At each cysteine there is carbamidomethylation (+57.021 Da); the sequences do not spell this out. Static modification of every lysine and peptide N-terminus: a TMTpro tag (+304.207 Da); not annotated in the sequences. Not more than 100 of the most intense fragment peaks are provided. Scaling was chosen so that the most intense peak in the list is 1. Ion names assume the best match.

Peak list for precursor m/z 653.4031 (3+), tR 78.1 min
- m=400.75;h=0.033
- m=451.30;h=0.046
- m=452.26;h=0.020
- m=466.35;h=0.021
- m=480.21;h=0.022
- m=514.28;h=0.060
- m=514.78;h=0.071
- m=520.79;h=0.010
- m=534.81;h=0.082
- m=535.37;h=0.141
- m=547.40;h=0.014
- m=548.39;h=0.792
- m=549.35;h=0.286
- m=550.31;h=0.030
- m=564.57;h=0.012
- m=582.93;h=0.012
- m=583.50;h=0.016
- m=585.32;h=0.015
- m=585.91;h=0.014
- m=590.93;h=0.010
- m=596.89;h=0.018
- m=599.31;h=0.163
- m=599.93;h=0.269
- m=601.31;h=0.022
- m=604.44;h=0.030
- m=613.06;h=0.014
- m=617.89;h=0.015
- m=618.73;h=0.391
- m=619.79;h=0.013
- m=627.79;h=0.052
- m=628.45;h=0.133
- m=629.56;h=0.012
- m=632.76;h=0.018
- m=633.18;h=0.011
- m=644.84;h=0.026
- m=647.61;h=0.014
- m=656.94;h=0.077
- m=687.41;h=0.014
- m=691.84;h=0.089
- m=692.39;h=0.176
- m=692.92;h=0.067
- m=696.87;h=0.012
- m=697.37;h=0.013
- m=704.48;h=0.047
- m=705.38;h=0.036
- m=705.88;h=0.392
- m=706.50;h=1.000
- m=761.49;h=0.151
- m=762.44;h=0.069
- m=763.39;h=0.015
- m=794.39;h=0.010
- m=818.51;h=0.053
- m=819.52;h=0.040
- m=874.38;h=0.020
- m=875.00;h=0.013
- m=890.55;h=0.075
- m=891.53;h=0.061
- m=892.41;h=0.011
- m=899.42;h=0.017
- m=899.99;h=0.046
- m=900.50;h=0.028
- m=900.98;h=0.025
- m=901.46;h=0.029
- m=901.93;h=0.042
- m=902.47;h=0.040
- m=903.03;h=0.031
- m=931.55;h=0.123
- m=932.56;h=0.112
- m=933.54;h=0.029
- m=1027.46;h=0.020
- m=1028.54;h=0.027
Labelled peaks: 451.30 (y1+), 466.35 (b6++), 514.28 (y7++), 534.81 (b7++), 548.39 (y2+), 549.35 (y2+ 13C), 599.31 (b8++), 604.44 (b3+), 704.48 (y4+), 705.88 (b11++), 761.49 (y5+), 762.44 (y5+ 13C), 818.51 (b5+), 890.55 (y6+), 931.55 (b6+)
Interpretation: SIVTLIHEGGVPK
Confidence: very strong
Formula: C77[13C]14H154N18[15N]4O24
Calculated monoisotopic mass: 1957.1857 Da
Source protein: 5'-nucleotidase (KY5_3801c, A0A291QAT5)
Position in protein: 271-283
Protein's organism: Streptomyces formicae
Stretches of unproven order: S1-V3, T4-L5, G10-V11

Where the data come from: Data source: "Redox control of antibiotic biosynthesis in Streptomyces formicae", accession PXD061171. Species sampled: Streptomyces formicae. Enzyme used for proteolysis: trypsin. Acquisition details: instrument Orbitrap Eclipse, fragmentation CID. Fragments were measured at unit resolution, so match them within 0.5 m/z.